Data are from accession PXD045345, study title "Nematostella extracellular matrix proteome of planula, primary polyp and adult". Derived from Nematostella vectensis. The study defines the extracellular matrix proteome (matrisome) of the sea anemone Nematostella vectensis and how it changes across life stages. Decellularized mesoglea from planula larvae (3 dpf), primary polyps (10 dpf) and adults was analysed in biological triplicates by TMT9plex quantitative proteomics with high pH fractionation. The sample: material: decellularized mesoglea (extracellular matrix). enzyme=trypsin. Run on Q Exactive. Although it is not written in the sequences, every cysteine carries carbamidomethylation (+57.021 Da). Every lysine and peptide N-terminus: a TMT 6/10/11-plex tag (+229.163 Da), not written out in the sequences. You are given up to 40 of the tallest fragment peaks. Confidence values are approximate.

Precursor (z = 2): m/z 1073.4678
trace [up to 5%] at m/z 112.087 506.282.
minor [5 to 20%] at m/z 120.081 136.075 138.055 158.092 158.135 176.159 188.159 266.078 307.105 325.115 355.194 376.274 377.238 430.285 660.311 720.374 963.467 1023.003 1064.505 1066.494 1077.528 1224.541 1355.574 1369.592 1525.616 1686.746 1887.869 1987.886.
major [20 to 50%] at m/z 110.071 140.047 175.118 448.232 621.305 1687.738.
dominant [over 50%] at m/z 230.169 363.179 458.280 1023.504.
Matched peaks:
imm(R-NH3): 112.09
imm(F): 120.08
y1-NH3: 158.09
y1: 175.12
whole tag: 230.17
b1: 377.24
y3: 448.23
b2: 506.28
b3: 621.31
y5: 660.31
b4: 720.37
b6: 963.47
b8: 1224.54
b9: 1355.57
y12: 1525.62
Proposed sequence: FEDVNECTMMPDLCR
Estimated probability: 0.99
Lower-ranked matches: n/a
Modifications: only the fixed ones | Mass error: +0.4 ppm | Share of listed intensity explained: 38% | Source protein: Uncharacterized protein (NEMVEDRAFT_v1g212, A7SBZ1) | Residues: 362-376 | Species: Nematostella vectensis | Precursor neutral mass: 2144.921 Da